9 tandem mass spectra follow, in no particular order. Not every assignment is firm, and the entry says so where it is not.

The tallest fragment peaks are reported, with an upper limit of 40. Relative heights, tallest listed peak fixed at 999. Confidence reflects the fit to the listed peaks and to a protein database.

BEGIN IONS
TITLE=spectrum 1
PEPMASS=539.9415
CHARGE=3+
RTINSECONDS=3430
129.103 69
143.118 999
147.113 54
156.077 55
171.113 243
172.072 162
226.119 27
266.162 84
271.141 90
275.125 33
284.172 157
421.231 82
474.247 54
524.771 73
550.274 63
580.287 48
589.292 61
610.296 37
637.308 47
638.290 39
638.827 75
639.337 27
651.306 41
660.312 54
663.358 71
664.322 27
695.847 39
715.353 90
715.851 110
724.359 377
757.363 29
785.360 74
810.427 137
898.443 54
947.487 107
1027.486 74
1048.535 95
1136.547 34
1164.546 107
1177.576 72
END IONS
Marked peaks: {"a2": 143.118, "y12(2+)": 724.359, "b2": 171.113, "int GN": 172.072, "y2": 284.172, "y6": 810.427, "y12-17(2+)": 715.851, "y7": 947.487, "y8": 1048.535, "int VGN": 271.141, "y12-18(2+)": 715.353, "y2-18": 266.162, "y3": 421.231, "y10(2+)": 638.827, "y8(2+)": 524.771, "y9": 1177.576, "y5": 663.358, "y1-18": 129.103, "y4": 550.274, "y9(2+)": 589.292, "y1": 147.113, "y7(2+)": 474.247, "y9-18(2+)": 580.287, "y11(2+)": 695.847, "int HH": 275.125}
Ranking:
* AVGNVETHFIEHHK 99%
Peptide ends: one end was not made by the enzyme
Order taken from the database: A1-V2

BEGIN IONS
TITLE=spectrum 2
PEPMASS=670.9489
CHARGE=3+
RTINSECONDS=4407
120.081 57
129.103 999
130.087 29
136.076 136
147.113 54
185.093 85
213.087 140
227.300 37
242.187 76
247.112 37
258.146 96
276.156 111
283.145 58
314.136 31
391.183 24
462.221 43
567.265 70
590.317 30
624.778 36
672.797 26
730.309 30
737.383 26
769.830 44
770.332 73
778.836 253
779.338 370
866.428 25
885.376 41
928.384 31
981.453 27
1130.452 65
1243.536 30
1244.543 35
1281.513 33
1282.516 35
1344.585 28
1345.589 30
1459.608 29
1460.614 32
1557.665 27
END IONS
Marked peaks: {"y1-18": 129.103, "Y immonium": 136.076, "y2": 276.156, "y2-18": 258.146, "a2": 283.145, "F immonium": 120.081, "y1": 147.113, "y1-17": 130.087}
Ranking:
* YFEDEVHN(deam)GNWDEVEK 40%
* GKM(ox)DSC(mmts)VVETNHWGEEK 15%
* YFEDEVHNGN(deam)WDEVEK 5%
* anything else 40%

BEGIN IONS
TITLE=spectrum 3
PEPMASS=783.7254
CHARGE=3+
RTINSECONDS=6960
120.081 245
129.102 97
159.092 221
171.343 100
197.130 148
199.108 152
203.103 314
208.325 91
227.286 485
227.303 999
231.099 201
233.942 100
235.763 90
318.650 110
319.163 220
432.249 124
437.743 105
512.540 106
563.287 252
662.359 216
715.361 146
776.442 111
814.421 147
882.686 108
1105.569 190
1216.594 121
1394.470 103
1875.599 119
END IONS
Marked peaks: {"a2": 203.103, "y5": 563.287, "F immonium": 120.081, "W immonium": 159.092, "y3": 319.163, "y6": 662.359, "b2": 231.099, "y10": 1105.569, "int PVWQGF": 715.361, "y4": 432.249, "y11-17": 1216.594, "y1-18": 129.102}
Ranking:
* TEPVWQGFVAQSNELVMLGDK as its M+1 isotope 90%
Order taken from the database: T1-E2, P3-Q11, S12-L15, G19-K21

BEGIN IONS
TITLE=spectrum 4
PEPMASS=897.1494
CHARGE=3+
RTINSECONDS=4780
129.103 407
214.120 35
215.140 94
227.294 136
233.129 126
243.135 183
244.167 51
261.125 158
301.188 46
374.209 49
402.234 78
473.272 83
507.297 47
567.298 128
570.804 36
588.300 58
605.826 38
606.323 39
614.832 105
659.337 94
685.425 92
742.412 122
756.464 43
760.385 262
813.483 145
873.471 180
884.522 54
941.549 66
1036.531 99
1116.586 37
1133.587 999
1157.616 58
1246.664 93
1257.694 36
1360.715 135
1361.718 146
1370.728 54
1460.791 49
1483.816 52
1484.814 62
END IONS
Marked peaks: {"y1-18": 129.103, "b14(2+)": 742.412, "b14 13C": 1484.814, "b11": 1157.616, "b14": 1483.816, "y2": 244.167, "b11-17(2+)": 570.804}
Ranking:
* SASAIETRILDVVQMNSVTADSRPK as its M+1 isotope 60%
* anything else 40%

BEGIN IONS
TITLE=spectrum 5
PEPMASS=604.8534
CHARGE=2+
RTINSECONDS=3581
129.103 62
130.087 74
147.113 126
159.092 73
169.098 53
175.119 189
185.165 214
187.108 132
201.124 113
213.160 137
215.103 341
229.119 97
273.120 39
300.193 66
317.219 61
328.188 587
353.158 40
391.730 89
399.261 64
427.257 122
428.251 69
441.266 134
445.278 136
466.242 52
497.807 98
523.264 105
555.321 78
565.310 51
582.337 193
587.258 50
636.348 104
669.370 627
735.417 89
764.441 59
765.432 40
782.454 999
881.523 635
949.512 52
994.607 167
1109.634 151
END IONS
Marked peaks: {"y7": 782.454, "y8": 881.523, "y6": 669.370, "b3": 328.188, "b2": 215.103, "int IV-28": 185.165, "y5": 582.337, "y9": 994.607, "y10": 1109.634, "int IV": 213.160, "y4": 445.278, "y8(2+)": 441.266, "a2": 187.108, "y1": 147.113, "b4": 427.257, "int LS": 201.124, "y9(2+)": 497.807, "int DI": 229.119, "y7(2+)": 391.730, "y10(2+)": 555.321, "y1-17": 130.087, "y4-17": 428.251, "a3": 300.193, "a4": 399.261, "y1-18": 129.103, "y3": 317.219, "int LSHQ": 466.242, "b9": 949.512, "y5-17": 565.310, "y7-17": 765.432, "int SHQ": 353.158}
Ranking:
* VDIVLSHQGIK 99%
Peptide ends: one end was not made by the enzyme
Order taken from the database: none

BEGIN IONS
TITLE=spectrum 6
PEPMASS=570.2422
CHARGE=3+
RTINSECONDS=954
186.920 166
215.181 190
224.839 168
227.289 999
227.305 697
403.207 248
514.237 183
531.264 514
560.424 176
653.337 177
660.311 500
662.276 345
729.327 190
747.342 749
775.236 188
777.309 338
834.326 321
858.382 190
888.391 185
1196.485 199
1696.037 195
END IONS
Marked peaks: {"y6": 747.342, "y4": 531.264, "y5": 660.311, "b6": 662.276, "b7": 777.309, "b8": 834.326, "y3": 403.207, "y6-18": 729.327, "y7-17": 858.382, "y4-17": 514.237}
Ranking:
* SRDESSN(deam)GQSEQNNR 90%
Order taken from the database: S1-S6, N13-R15

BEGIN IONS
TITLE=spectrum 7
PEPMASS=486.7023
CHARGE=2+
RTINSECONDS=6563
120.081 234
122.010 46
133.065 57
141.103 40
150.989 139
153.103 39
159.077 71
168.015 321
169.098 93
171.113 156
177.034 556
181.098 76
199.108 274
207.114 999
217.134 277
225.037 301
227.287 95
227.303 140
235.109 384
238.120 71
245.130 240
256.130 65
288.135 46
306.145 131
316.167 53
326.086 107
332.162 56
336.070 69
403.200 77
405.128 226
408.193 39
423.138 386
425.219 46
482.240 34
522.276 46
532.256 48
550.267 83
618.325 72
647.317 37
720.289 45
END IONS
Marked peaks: {"a2": 207.114, "y4": 423.138, "b2": 235.109, "y1": 168.015, "y2": 225.037, "int PF-28": 217.134, "int PT": 199.108, "int PF": 245.130, "F immonium": 120.081, "y4-18": 405.128, "int PT-28": 171.113, "b3": 306.145, "y3": 326.086, "int AP": 169.098, "b5": 550.267, "b4": 403.200, "int PT-18": 181.098, "int PTG-18": 238.120, "int TG": 159.077, "int PTG": 256.130, "int FAP": 316.167, "b5-18": 532.256, "a5": 522.276, "b3-18": 288.135, "y7-18": 720.289, "int AP-28": 141.103, "b6": 647.317}
Ranking:
* SFAPFPTGC(mmts) 99%
Peptide ends: one end was not made by the enzyme
Order taken from the database: S1-F2

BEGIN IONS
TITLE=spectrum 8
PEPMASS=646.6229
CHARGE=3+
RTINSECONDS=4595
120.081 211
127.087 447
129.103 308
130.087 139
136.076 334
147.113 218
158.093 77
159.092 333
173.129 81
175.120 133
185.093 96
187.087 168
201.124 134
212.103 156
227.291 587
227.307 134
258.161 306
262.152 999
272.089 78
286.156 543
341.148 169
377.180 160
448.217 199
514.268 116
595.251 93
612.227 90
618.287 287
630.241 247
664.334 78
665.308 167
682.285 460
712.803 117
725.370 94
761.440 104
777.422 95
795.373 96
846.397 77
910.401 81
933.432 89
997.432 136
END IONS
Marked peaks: {"y2": 262.152, "b2": 286.156, "y6": 682.285, "W immonium": 159.092, "a2": 258.161, "y6-64": 618.287, "int PNESSD": 630.241, "y4": 448.217, "int PNE": 341.148, "y3": 377.180, "int PN": 212.103, "y9": 997.432, "int IS": 201.124, "y1": 175.120, "y13(2+)": 712.803, "b4": 514.268, "y7": 795.373, "b6": 725.370, "y5": 595.251, "y9-64": 933.432, "int IS-28": 173.129, "y8": 910.401, "y8-64": 846.397, "y1-17": 158.093}
Ranking:
* VWLDPNESSDISM(ox)AN(deam)SR 99%
Order taken from the database: V1-W2, L3-D4, P5-N6, E7-S8

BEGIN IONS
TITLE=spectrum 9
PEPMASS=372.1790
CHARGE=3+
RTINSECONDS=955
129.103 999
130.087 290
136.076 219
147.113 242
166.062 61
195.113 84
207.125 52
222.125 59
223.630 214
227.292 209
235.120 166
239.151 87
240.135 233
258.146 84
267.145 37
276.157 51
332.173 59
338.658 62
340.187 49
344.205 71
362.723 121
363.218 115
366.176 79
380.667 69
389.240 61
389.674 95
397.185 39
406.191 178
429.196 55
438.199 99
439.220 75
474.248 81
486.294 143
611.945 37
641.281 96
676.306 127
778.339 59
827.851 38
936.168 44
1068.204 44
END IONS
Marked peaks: {"y1-18": 129.103, "y1-17": 130.087, "y1": 147.113, "b2": 240.135, "Y immonium": 136.076, "int PH": 235.120, "b6": 676.306, "y7(2+)": 438.199, "y5": 641.281, "y6(2+)": 389.674, "y2-18": 258.146, "b4": 474.248, "precursor-18(3+)": 366.176, "y3": 439.220, "y6-18(2+)": 380.667, "b6(2+)": 338.658, "y6": 778.339, "b2-18": 222.125, "y7-18(2+)": 429.196, "int PH-28": 207.125, "y2": 276.157}
Ranking:
* (pyro)-EKPHSDYEK 40%
* anything else 60%

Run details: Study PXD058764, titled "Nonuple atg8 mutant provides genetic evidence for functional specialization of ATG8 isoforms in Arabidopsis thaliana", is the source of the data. This sample is of Arabidopsis thaliana origin. Seedlings in ½ MS or nitrogen-free ½ MS overnight, 50 µM biotin 1 h; streptavidin pull-down, on-bead trypsin digestion; nanoLC C18 120 min gradient, Orbitrap Exploris 480 DDA with FAIMS (CV −45/−60/−75 V). The sample: strain: Col-0; material: seedlings, 7-day-old; extract: streptavidin pull-down of biotinylated proteins, on-bead trypsin digest. The digest was prepared with trypsin. The instrument in this experiment was Orbitrap Exploris 480; ions were fragmented by HCD.